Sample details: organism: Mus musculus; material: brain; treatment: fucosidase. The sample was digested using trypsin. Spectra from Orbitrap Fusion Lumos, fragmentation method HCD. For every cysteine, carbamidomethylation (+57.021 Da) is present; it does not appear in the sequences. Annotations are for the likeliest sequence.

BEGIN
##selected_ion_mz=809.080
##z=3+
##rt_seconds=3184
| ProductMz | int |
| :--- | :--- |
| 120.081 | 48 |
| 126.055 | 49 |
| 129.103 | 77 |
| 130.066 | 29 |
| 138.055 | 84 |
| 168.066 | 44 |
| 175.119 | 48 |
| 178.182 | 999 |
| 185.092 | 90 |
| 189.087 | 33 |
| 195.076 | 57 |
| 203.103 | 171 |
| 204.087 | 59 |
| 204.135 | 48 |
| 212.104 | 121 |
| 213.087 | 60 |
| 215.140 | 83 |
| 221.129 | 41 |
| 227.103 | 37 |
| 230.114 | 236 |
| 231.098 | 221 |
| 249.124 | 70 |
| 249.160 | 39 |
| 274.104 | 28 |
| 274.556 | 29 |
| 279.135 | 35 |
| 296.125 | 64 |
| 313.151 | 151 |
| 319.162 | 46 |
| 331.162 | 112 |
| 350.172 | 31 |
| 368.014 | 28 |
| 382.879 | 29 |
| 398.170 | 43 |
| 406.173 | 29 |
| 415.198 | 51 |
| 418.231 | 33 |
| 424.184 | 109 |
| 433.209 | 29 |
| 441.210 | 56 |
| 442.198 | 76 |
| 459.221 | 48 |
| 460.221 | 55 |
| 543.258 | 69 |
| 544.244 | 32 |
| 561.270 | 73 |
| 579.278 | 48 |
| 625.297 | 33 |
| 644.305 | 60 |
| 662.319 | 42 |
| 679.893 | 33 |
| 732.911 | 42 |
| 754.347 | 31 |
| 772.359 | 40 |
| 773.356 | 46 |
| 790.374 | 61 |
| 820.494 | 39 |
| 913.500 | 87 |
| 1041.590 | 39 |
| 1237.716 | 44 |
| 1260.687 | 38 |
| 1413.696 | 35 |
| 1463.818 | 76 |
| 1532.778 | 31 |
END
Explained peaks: 204.135 = y2 +GK | 319.162 = y3 +N(+0.98) | 418.231 = y4 +V | 913.500 = y9 | 1041.590 = y10 +K | 1237.716 = y12 +PV | 1463.818 = y14 +PE | 231.098 = b2 +TE | 129.103 = y1-H2O | 213.087 = b2-H2O | 203.103 = a2
ID: TEVSEANTEPEPVKPEGLVVN(+0.98)GK with an M+1 precursor (0.85)
Modifications: deamidation on N21
Theoretical neutral mass: 2423.2068 Da
Share of listed intensity explained: 19%
Bond coverage: 8 of 22
Source protein: Beta-adducin (Add2, Q9QYB8)
Observed mass: 2424.218 Da (M+1 peak)